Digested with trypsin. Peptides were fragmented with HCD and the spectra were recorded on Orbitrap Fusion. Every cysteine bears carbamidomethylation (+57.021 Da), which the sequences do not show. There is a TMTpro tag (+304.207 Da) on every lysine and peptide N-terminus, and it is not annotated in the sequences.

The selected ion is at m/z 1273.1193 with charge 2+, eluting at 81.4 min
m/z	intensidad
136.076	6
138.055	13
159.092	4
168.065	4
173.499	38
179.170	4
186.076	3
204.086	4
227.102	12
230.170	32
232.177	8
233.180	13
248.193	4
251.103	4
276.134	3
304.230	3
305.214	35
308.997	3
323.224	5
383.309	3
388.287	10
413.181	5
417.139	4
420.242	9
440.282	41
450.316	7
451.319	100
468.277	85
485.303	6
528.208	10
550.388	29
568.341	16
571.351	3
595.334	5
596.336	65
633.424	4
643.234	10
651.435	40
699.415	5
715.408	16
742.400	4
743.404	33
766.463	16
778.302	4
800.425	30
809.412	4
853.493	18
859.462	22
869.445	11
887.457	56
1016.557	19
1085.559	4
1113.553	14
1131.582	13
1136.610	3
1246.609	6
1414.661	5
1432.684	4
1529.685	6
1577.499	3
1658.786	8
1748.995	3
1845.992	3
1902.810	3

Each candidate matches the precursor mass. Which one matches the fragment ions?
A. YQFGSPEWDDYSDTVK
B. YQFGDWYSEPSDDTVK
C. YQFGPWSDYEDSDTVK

Answer: A
The matched b and y ions number 18 for A, 8 for B and 9 for C.

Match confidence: secure
Peak labels: 136.076 = Y immonium, 159.092 = W immonium, 227.102 = int(PE), 251.103 = int(YS), 276.134 = int(QF), 305.214 = cleaved tag, 413.181 = int(PEW), 417.139 = int(WDD), 440.282 = a1, 451.319 = y1, 468.277 = b1, 528.208 = int(PEWD), 550.388 = y2, 568.341 = a2, 596.336 = b2, 633.424 = y3-H2O, 643.234 = int(PEWDD), 651.435 = y3, 715.408 = a3, 743.404 = b3, 766.463 = y4, 800.425 = b4, 853.493 = y5, 859.462 = a5, 869.445 = b5-H2O, 887.457 = b5, 1016.557 = y6, 1085.559 = a7, 1113.553 = b7, 1131.582 = y7, 1246.609 = y8, 1414.661 = b9, 1432.684 = y9, 1529.685 = b10, 1658.786 = y11